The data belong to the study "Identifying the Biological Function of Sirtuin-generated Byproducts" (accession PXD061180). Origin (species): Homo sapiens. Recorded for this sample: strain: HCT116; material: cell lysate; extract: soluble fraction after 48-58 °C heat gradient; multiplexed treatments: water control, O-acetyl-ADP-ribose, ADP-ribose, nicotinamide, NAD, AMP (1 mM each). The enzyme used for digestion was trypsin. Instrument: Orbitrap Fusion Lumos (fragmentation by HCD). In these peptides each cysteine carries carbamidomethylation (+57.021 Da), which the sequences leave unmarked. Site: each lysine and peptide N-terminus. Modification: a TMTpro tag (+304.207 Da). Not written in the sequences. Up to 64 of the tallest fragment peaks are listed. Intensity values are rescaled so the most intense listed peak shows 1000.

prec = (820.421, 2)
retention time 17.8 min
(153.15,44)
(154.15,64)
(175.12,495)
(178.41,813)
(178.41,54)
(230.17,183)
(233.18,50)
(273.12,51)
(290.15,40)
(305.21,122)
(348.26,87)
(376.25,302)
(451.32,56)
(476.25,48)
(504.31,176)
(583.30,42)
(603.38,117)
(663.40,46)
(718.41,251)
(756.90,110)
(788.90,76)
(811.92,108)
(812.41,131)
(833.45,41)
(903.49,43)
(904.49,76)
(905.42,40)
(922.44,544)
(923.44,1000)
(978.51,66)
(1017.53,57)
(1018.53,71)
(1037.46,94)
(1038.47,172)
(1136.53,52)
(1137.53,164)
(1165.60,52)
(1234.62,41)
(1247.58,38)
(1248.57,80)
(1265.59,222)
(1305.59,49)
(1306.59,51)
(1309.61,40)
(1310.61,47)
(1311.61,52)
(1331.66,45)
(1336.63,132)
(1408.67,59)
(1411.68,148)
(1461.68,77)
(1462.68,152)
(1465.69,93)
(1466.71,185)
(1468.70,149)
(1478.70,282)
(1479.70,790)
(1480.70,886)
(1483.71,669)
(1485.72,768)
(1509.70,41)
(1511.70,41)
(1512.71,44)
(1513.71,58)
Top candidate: AQVDGGANFSVDR (almost certain)
Modified residues: only the fixed ones
Share of listed intensity explained: 23%
Backbone bonds with an ion: 9 of 12
Protein's organism: Homo sapiens
Observed mass: 1638.827 Da
Peptide ends: one end was not made by the enzyme
Annotated peaks: 175.12 y1; 273.12 y2-NH3; 290.15 y2; 305.21 whole tag; 348.26 a1; 376.25 b1; 476.25 y4; 504.31 b2; 603.38 b3; 718.41 b4; 903.49 b7; 922.44 y9; 1017.53 b8; 1018.53 b8 isotope; 1037.46 y10; 1136.53 y11; 1247.58 y12-NH3